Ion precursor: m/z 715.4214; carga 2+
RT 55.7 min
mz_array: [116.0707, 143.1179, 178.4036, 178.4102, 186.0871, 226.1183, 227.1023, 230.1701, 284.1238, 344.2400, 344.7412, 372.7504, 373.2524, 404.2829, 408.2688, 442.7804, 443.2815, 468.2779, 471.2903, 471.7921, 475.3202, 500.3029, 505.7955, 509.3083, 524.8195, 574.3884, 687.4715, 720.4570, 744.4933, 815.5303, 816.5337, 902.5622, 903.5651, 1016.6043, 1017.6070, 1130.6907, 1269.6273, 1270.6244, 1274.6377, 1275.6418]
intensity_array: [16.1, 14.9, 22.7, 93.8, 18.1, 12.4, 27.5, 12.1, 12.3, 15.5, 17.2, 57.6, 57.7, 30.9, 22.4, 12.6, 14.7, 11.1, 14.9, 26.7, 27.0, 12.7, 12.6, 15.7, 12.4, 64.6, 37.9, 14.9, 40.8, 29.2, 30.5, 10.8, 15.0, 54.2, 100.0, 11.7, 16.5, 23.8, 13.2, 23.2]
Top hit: [TMTpro]-VAVLGASGGIGQP (very strong)
Theoretical neutral mass: 1428.8261 Da
Observed mass: 1428.828 Da
Peptide ends: one end was not made by the enzyme
Interpreted peaks: 116.0707 -> y_1 | 226.1183 -> y_2-H2O | 227.1023 -> y_2-NH3 | 284.1238 -> y_3-NH3 | 404.2829 -> b_1 | 475.3202 -> b_2 | 574.3884 -> b_3 | 687.4715 -> b_4 | 744.4933 -> b_5 | 815.5303 -> b_6 | 816.5337 -> b_6 M+1 | 902.5622 -> b_7 | 1016.6043 -> b_9

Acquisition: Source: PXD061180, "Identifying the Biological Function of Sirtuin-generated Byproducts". The sample was obtained from Homo sapiens. Sample conditions: strain: HCT116; material: cell lysate; extract: soluble fraction after 48-58 °C heat gradient; multiplexed treatments: water control, O-acetyl-ADP-ribose, ADP-ribose, nicotinamide, NAD, AMP (1 mM each). The proteins underwent trypsin digestion. Acquisition details: instrument Orbitrap Fusion Lumos, fragmentation HCD.